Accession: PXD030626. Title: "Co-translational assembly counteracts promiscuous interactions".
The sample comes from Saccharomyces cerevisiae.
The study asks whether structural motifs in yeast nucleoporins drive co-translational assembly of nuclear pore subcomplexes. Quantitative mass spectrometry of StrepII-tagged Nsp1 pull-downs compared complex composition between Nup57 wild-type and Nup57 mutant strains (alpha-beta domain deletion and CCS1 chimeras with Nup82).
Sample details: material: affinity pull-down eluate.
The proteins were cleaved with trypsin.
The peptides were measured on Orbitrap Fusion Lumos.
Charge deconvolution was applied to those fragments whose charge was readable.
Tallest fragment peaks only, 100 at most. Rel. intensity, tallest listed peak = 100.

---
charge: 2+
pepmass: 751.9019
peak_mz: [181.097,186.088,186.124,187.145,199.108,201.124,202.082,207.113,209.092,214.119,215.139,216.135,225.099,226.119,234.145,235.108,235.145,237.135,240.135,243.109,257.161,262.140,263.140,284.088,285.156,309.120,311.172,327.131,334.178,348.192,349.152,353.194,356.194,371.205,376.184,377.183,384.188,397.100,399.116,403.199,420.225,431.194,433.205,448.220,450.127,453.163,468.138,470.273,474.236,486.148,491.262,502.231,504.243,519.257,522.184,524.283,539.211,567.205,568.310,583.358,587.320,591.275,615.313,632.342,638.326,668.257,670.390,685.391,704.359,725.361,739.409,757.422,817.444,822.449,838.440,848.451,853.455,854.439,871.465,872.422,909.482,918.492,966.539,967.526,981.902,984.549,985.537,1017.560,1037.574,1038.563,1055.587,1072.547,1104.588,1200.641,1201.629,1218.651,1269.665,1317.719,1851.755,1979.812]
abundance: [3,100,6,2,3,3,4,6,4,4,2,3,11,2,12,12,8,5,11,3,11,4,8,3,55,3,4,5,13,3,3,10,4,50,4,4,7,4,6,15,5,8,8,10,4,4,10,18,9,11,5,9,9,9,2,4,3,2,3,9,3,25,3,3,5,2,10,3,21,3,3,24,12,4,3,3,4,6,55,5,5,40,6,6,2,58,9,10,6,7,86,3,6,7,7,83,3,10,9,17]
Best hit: ANVYALNSSLVHSK, confident
Modifications: none
Calculated mass: 1501.7889 Da
Precursor mass error: +0.2 ppm
Bonds covered: 11 of 13
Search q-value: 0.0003
Protein match: Methionine--tRNA ligase, cytoplasmic (MES1, P00958)
Residues: 129-142
Protein's organism: Saccharomyces cerevisiae
Measured neutral mass: 1501.789 Da
Peptide ends: one end was not made by the enzyme
Identified fragments: 186.088 (b2); 1055.587 (y10); 1218.651 (y11); 984.549 (y9); 285.156 (b3); 871.465 (y8); 371.205 (y3); 757.422 (y7); 470.273 (y4); 334.178 (VYA internal); 234.145 (y2); 235.108 (YA internal); 257.161 (a3); 225.099 (HS internal); 353.194 (y3-18); 670.390 (y6); 448.220 (b4); 1317.719 (y12); 502.231 (b5-17); 519.257 (b5); 583.358 (y5); 235.145 (VY-28 internal); 431.194 (b4-17); 263.140 (VY internal); 1201.629 (y11-17); 1038.563 (y10-17); 1200.641 (y11-18); 1037.574 (y10-18); 854.439 (y8-17); 967.526 (y9-17); 207.113 (YA-28 internal); 186.124 (NV-28 internal); 966.539 (y9-18); 420.225 (a4); 491.262 (a5); 237.135 (VH internal); 853.455 (y8-18); 377.183 (NVY internal); 202.082 (NS internal); 214.119 (NV internal); 348.192 (YAL internal); 615.313 (b6-17); 1269.665 (b12); 201.124 (SL internal); 216.135 (y2-18); 739.409 (y7-18); 632.342 (b6)